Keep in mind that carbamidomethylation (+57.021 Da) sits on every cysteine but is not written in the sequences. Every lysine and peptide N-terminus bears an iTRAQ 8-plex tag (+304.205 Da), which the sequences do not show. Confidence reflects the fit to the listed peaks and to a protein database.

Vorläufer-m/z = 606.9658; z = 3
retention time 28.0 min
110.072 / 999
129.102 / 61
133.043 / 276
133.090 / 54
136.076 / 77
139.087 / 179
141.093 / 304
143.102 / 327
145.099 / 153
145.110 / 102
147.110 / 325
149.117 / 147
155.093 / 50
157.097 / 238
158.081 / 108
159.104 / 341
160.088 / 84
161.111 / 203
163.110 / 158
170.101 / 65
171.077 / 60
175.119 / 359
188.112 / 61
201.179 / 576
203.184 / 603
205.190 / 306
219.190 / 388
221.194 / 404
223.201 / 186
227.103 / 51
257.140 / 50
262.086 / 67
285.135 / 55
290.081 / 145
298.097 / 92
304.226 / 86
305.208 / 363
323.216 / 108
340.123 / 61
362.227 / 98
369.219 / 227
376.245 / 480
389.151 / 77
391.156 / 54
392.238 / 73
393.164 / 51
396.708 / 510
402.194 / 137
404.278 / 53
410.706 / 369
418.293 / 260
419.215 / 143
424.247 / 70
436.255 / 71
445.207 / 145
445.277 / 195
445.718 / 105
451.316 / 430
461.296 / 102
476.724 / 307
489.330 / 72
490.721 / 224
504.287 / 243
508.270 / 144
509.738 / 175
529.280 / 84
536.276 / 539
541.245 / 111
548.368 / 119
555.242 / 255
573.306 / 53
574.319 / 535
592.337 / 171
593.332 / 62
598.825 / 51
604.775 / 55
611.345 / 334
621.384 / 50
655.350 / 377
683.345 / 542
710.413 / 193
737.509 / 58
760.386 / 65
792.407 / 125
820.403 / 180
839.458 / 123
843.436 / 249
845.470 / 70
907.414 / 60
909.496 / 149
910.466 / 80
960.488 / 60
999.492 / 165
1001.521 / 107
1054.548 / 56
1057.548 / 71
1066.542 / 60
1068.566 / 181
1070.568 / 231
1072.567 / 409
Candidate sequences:
  ACFHCEVCK (prob. 99%)
Formula: C63[13C]14H123N21[15N]2O21S3
Monoisotopic mass: 1817.8836 Da
Precursor mass error: -4.4 ppm
Explained intensity: 30%
Cleavages seen: 8 of 8
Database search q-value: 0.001
Measured neutral mass: 1817.876 Da
Order not shown by the fragments: none
Ion assignments: 110.07 immonium H | 133.04 immonium C(cam) | 376.25 b1 | 410.71 b4^2+ | 451.32 y1 | 490.72 b5^2+ | 536.28 b2 | 555.24 b6^2+ | 593.33 y2-H2O | 604.78 b7^2+ | 611.35 y2 | 655.35 a3 | 683.35 b3 | 710.41 y3 | 792.41 a4 | 820.40 b4 | 839.46 y4 | 999.49 y5

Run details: The origin of the sample is Sus scrofa domesticus. Conditions of this sample: run type: fraction series; strain: Duroc x Landrace x Large White crossbred; material: longissimus dorsi skeletal muscle; multiplexed diets: control (1.31% lysine), lysine deficiency (0.83% lysine), lysine rescue, pooled reference; fraction: 12. The proteins underwent trypsin digestion. The mass spectrometer used was Orbitrap Fusion, with HCD as the fragmentation method.